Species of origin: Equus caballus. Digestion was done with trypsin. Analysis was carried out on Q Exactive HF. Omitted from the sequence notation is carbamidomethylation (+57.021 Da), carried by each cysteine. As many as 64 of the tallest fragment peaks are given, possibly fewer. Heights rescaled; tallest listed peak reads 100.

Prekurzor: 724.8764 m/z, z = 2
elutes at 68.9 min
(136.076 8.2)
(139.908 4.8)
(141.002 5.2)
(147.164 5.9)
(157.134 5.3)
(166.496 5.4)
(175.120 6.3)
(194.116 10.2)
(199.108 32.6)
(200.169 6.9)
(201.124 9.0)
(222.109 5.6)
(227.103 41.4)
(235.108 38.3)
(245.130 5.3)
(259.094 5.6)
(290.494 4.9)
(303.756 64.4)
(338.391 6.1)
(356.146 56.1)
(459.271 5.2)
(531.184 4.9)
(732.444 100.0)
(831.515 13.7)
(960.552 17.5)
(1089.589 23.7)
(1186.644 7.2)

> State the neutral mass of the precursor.
Multiplying (m/z − 1.00728) by 2 gives a neutral mass of 1447.738 Da.

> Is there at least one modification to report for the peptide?
No, nothing to report.

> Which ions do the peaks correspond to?
y1 = 175.120 | y6 = 732.444 | y7 = 831.515 | y8 = 960.552 | y9 = 1089.589 | y10 = 1186.644 | a2 = 235.108 | internal-PE-CO = 199.108 | internal-PE = 227.103 | internal-FP = 245.130 | internal-EE = 259.094 | internal-PEE = 356.146

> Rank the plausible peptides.
DFPEEVPFVITR
Conf.: 99%
Other candidates: n/a

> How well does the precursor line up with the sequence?
Calculated m/z 724.8746 implies an error of +2.4 ppm.

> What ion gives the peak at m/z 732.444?
m/z 732.444 is assigned as y6, that is, the last 6 residues (PFVITR), charge 1+.

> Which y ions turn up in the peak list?
y1, y6, y7, y8, y9 and y10.